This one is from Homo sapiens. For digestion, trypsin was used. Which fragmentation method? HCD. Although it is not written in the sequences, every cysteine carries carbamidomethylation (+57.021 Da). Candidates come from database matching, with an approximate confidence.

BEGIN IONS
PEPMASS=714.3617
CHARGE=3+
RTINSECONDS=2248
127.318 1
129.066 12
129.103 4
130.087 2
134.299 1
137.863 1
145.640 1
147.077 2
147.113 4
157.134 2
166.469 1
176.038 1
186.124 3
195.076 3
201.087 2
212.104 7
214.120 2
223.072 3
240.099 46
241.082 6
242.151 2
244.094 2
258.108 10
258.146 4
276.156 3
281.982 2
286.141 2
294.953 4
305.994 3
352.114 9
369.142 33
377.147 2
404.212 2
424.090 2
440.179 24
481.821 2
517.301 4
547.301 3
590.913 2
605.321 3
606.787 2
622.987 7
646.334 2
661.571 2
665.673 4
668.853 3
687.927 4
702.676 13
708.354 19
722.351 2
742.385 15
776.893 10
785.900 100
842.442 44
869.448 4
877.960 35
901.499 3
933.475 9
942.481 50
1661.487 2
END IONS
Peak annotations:
129.103,y1-H2O+
130.087,y1-NH3+
147.113,y1+
201.087,internal EA
240.099,b2-H2O+
241.082,b2-NH3+
242.151,internal LQ
244.094,internal QD
258.108,b2+
258.146,y2-H2O+
276.156,y2+
369.142,b3-H2O+
404.212,y3+
440.179,b4-H2O+
517.301,y4+
547.301,y8++
646.334,y5+
668.853,y10++
708.354,p-H2O+++
742.385,y11++
776.893,y12-H2O++
785.900,y12++
842.442,y13++
869.448,y14-NH3++
877.960,y14++
933.475,y15-H2O++
942.481,y15++
Suggested sequence: EQEAISFQDRYKELQEK
Reliability: 99%
Modifications: none
Chemical formula: C93H145N25O33
Precursor mass error: +9.1 ppm
From protein: Coiled-coil domain-containing protein 91 (CCDC91, Q7Z6B0)
Order not shown by the fragments: E1-Q2, Q8-D9, R10-K12